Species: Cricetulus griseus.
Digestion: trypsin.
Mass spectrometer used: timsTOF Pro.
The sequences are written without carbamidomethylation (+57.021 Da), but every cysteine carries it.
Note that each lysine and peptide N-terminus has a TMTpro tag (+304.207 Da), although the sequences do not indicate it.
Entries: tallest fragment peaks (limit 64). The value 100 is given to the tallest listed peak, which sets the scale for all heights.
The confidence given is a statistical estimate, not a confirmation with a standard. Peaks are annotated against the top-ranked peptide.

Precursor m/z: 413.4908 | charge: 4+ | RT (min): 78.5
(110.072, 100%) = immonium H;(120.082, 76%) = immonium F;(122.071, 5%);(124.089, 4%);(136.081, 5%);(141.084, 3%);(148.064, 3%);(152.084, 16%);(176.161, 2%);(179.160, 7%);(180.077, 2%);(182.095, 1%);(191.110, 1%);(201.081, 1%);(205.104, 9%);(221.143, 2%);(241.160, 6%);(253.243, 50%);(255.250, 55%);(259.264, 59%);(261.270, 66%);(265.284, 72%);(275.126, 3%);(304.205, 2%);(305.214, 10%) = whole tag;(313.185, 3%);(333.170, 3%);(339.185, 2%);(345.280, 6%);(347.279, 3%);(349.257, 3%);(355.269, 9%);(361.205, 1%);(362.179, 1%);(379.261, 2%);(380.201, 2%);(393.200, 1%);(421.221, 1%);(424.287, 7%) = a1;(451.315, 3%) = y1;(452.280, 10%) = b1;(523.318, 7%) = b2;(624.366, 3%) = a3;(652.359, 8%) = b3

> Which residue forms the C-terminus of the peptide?
Lysine [K].

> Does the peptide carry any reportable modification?
No.

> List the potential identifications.
FAELHSPNK
Confidence: fairly high

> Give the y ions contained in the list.
y1.

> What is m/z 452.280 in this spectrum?
The peak at m/z 452.280 belongs to b1, i.e. the first residue (F), charge 1+.

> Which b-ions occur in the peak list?
b1, b2 and b3.

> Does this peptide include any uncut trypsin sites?
No, none.